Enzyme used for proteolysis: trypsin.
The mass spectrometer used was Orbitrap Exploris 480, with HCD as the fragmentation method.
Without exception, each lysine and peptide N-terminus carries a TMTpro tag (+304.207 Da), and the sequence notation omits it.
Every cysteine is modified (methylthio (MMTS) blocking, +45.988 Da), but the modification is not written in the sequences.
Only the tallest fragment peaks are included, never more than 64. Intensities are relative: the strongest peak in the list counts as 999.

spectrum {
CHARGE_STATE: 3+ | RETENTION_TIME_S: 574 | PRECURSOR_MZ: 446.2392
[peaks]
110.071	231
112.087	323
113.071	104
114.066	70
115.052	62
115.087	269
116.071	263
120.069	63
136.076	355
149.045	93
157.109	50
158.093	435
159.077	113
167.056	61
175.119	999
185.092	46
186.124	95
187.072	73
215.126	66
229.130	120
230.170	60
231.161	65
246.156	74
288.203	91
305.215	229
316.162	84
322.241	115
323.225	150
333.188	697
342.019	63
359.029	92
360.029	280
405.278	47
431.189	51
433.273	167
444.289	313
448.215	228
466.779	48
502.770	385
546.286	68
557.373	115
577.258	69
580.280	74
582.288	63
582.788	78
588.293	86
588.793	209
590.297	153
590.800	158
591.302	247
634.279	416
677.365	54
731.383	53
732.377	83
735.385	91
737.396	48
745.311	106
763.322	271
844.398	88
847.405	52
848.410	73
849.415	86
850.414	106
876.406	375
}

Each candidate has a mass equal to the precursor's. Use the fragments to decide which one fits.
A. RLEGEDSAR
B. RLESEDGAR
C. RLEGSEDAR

A, i.e. RLEGEDSAR.

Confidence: 99%
Annotation:
| m/z | ion |
|---|---|
| 112.087 | R-NH3 immonium |
| 157.109 | y1-H2O |
| 158.093 | y1-NH3 |
| 159.077 | internal SA |
| 175.119 | y1 |
| 187.072 | internal EG |
| 229.130 | y2-NH3 |
| 231.161 | b1++ |
| 246.156 | y2 |
| 305.215 | cleaved tag |
| 316.162 | y3-NH3 |
| 333.188 | y3 |
| 431.189 | y4-NH3 |
| 448.215 | y4 |
| 502.770 | b6++ |
| 546.286 | b7++ |
| 557.373 | b2-NH3 |
| 577.258 | y5 |
| 634.279 | y6 |
| 745.311 | y7-H2O |
| 763.322 | y7 |
| 876.406 | y8 |